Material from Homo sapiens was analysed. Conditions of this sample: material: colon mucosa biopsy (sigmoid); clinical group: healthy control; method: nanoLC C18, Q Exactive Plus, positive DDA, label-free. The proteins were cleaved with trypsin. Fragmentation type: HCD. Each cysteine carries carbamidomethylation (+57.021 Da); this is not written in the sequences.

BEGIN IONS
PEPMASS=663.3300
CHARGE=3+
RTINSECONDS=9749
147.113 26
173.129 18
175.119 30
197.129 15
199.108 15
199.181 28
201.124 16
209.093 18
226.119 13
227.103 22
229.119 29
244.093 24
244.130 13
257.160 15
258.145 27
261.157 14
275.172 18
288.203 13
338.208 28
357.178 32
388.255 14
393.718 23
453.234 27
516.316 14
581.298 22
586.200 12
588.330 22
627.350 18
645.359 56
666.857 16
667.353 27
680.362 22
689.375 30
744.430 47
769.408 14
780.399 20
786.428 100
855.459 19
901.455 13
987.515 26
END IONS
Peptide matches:
#1 ILKDFPEEDDPTNWLR (probable)
Modified residues: none | Elemental formula: C90H134N22O29 | Theoretical neutral mass: 1986.9687 Da | Intensity explained: 30% | Cleavages seen: 6 of 15 | Protein match: Neutrophil cytosol factor 4 (NCF4, Q15080) | Position in protein: 226-241 | Protein's organism: Homo sapiens | Order not fixed by the main ion series: I1-D9, N13-W14
Identified fragments: 175.12 [y1], 288.20 [y2], 588.33 [y4], 689.38 [y5], 786.43 [y6], 393.72 [y6^2], 901.46 [y7], 769.41 [y6-NH3], 199.18 [a2], 586.20 [internal PEEDD]